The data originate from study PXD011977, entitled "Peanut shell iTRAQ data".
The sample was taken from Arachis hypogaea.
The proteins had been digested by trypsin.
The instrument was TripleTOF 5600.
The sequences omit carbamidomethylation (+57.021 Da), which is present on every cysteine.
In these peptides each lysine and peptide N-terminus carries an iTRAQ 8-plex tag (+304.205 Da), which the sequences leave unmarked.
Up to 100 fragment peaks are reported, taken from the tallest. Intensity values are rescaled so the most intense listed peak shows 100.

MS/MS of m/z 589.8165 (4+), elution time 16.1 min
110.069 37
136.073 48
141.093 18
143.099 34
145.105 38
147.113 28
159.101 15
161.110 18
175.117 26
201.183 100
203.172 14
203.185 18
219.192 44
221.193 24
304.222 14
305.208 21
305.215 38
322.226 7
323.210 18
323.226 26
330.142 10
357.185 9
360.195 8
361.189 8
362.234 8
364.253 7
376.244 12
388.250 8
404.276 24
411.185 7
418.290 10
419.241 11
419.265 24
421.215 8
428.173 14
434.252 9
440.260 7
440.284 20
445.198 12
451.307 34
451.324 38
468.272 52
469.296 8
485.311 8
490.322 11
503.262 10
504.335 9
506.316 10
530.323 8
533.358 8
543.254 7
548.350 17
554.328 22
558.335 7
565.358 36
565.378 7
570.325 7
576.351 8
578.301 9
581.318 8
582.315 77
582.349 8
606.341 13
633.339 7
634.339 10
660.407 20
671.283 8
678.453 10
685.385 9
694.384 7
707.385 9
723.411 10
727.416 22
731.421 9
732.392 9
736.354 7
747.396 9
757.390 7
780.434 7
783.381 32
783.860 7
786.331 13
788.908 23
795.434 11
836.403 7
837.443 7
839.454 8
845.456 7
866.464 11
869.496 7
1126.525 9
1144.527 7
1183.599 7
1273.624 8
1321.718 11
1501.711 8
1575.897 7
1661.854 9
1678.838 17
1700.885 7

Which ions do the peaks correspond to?
| m/z | ion |
|---|---|
| 451.324 | y_1 |
| 565.358 | y_2 |
| 678.453 | y_3 |
| 731.421 | y_9^2 |
| 839.454 | y_11^2 |
| 468.272 | b_1 |
| 582.315 | b_2 |
| 780.434 | b_4 |
| 783.381 | b_10^2 |
| 1678.838 | b_11 |
| 548.350 | y_2-NH3 |
| 440.284 | a_1 |
| 554.328 | a_2 |
| 136.073 | Imm-Y |
| 305.215 | tag ion |

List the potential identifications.
YNPTDCQRPELLNK
How sure: firm, 99%

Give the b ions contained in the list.
b1, b2, b4, b10 and b11.